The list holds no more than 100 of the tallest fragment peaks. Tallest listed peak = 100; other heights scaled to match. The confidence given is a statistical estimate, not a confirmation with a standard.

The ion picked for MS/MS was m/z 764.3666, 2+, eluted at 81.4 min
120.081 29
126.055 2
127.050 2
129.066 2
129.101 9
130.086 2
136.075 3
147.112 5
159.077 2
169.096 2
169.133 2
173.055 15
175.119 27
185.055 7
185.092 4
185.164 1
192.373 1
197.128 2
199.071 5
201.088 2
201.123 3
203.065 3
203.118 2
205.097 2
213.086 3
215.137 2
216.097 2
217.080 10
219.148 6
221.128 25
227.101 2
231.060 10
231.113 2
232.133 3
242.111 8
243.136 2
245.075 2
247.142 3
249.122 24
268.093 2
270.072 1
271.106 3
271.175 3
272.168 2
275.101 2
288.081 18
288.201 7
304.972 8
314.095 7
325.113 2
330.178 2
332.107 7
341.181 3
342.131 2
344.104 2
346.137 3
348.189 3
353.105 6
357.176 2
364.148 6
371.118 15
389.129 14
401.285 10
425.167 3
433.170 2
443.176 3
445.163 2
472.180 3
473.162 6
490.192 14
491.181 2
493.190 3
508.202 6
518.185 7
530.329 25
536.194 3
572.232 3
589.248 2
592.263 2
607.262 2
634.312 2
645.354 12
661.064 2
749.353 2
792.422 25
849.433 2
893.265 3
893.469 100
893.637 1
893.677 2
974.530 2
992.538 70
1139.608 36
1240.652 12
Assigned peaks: y1+ +R 175.119; y2+ +L 288.201; y3+ +I 401.285; y4+ +E 530.329; y5+ +D 645.354; y6+ +F 792.422; y7+ +T 893.469; y8+ +V 992.538; y9+ +F 1139.608; y10+ +T 1240.652; b2+ +GN(deam) 173.055; b3+ +D 288.081; b4+ +T 389.129; b5+ +F 536.194; y2-NH3+ 271.175; y8-H2O+ 974.530; b3-H2O+ 270.072; b4-H2O+ 371.118; b5-H2O+ 518.185; a5+ 508.202; internal DT-H2O 199.071; internal VT 201.123; internal N(deam)D-CO 203.065; internal DT 217.080; internal FV-CO 219.148; internal TF-CO 221.128; internal N(deam)D 231.060; internal TF-H2O 231.113; internal DE 245.075; internal FV 247.142; internal TF 249.122; internal N(deam)DT-H2O 314.095; internal TFV-H2O 330.178; internal N(deam)DT 332.107; internal DTF-H2O 346.137; internal TFV 348.189; internal DTF 364.148; internal TFDE 493.190; imm F 120.081
Potential peptides:
1) GN(deam)DTFVTFDEILR	0.98
Modifications: deamidation on N2
Formula: C68H102N16O24
Calculated monoisotopic mass: 1526.7253 Da
Precursor error: -4.3 ppm
Bond coverage: 11 of 12
Protein match: Double-strand break repair protein MRE11 (Mre11, Q61216)
Order taken from the database: G1-N2

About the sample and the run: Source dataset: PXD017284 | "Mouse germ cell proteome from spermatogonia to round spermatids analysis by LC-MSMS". The sample originates from Mus musculus. Conditions of this sample: material: male germ cells; fraction: fraction 1. Digestion protease: trypsin. Spectra from Q Exactive HF, fragmentation method HCD.